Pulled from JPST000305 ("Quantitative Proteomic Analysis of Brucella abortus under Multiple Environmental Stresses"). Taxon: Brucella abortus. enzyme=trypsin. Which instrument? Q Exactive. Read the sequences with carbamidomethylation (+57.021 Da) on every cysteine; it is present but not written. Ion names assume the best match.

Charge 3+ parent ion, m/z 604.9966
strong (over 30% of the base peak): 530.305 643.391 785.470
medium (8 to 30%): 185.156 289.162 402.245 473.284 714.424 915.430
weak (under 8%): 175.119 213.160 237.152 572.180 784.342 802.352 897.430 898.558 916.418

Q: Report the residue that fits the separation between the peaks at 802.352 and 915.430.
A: Gap 113.078: leucine or isoleucine (L/I), residue mass 113.084.

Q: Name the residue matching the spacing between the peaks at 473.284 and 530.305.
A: The residue matching the gap of 57.021 is glycine (G), residue mass 57.021.

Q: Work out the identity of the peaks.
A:
mz,ion
175.119,y1
213.160,b2
289.162,y3
402.245,y4
473.284,y5
530.305,y6
643.391,y7
714.424,y8
784.342,b7-H2O
785.470,y9
802.352,b7
897.430,b8-H2O
898.558,y10
915.430,b8

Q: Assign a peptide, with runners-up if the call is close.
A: LVDDEETLIAALGALGGR 99%

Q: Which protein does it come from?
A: N5-carboxyaminoimidazole ribonucleotide synthase (purK, Q57BD6), residues 127 to 144.

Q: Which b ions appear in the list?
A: b2, b7 and b8.